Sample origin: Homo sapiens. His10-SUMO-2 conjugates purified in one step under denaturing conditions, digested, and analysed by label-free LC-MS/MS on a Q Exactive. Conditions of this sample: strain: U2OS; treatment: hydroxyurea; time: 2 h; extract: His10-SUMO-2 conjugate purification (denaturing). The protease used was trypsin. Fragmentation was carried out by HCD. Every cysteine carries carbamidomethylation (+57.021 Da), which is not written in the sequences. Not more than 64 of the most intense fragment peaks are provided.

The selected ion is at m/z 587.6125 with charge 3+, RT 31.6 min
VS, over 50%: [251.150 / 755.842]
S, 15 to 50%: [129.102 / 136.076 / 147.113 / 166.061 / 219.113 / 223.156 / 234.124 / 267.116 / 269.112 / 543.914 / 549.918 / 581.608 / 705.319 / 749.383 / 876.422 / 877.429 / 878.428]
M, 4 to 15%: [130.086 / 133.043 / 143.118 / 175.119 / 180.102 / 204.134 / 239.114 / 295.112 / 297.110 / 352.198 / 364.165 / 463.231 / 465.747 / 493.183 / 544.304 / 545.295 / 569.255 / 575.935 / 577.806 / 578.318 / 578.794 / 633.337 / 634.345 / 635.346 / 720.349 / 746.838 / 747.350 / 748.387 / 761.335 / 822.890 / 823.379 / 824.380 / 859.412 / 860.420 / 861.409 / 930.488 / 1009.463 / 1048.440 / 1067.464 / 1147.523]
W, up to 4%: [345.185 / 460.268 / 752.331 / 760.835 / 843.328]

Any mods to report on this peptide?
No reportable modification.

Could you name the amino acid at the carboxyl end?
Residue: lysine (K).

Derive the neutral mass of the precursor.
M = (m/z − 1.00728) × 3 = 1759.816 Da.

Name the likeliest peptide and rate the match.
LHTGERPFACEVCGK
Probability correct: 0.99

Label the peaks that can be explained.
- y1, 147.113
- y2, 204.134
- y3, 364.165
- y4, 463.231
- y9, 1067.464
- y12++, 705.319
- y13++, 755.842
- y14+++, 549.918
- b2, 251.150
- b3, 352.198
- y1-H2O, 129.102
- y1-NH3, 130.086
- y13-H2O++, 746.838
- a2, 223.156
- p-H2O+++, 581.608
- immonium C(cam), 133.043